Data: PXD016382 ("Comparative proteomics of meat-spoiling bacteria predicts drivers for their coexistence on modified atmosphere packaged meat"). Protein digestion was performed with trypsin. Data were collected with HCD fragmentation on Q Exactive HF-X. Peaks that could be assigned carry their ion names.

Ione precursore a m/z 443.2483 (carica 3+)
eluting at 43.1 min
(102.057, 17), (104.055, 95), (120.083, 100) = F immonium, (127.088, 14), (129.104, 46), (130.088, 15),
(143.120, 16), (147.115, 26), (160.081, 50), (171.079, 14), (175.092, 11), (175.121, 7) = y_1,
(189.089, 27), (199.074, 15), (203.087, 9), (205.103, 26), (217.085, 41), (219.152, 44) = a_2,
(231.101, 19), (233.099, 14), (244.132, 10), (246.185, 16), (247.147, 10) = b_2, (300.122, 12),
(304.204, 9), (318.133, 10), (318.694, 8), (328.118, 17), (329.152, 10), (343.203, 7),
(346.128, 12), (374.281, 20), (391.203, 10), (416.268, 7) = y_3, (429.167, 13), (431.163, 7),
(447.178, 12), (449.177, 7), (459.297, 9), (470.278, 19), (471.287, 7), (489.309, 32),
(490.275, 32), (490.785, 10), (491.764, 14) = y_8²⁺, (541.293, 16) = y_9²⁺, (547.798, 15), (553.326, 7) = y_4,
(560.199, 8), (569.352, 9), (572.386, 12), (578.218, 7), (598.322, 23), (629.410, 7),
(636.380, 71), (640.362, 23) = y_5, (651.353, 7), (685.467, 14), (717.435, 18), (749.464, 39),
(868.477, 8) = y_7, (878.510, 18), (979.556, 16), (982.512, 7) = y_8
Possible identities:
1. FVVNDISHLQR, 99%
Chemical formula: C59H94N18O17 | Monoisotopic mass: 1326.7044 Da | Mass error: +14.0 ppm | Backbone bonds with an ion: 7 of 10 | Measured neutral mass: 1326.723 Da | Residues the ladder does not order: F1-V2, D5-I6, L9-Q10
Further peaks fit a co-eluting peptide: MTDTEIFDKVK, 3+, precursor 442.90. Ions: y_1 147.115, b_2 233.099, y_2 246.185, y_3 374.281, b_4 449.177, y_4 489.309, b_5 578.218, y_5 636.380, y_6 749.464, y_7 878.510, y_8 979.556